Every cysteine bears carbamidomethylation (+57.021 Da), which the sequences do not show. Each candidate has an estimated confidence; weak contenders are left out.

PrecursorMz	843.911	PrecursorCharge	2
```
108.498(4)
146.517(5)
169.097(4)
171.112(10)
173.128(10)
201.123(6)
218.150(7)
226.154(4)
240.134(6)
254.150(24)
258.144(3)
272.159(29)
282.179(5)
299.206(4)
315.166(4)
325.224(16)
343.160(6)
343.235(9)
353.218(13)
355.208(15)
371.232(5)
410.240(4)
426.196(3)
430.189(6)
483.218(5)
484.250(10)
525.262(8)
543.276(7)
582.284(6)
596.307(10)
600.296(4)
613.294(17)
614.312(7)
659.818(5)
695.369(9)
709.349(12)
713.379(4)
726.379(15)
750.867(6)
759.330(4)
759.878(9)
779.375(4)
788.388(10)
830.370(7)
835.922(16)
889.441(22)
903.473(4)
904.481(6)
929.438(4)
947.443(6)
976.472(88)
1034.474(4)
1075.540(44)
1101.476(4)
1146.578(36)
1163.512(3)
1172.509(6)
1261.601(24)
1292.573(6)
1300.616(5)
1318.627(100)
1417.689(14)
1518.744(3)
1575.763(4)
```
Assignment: APLIEESPLCIECR (prob. 0.90)
Modified residues: only the fixed ones
Chemical formula: C71H119N19O24S2
Precursor neutral mass: 1685.807 Da
Order not fixed by the main ion series: A1-P2, P8-R14
Fragment matches: 947.443 y7, 1034.474 y8, 1163.512 y9, 1292.573 y10, 1518.744 y12, 759.878 y12^2, 169.097 b2, 282.179 b3, 929.438 y7-18, 750.867 y12-18^2

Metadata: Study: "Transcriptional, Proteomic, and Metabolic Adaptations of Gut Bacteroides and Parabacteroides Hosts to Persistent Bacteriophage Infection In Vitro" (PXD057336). Protease: trypsin. Precursors were fragmented using HCD; instrument: Orbitrap Exploris 480.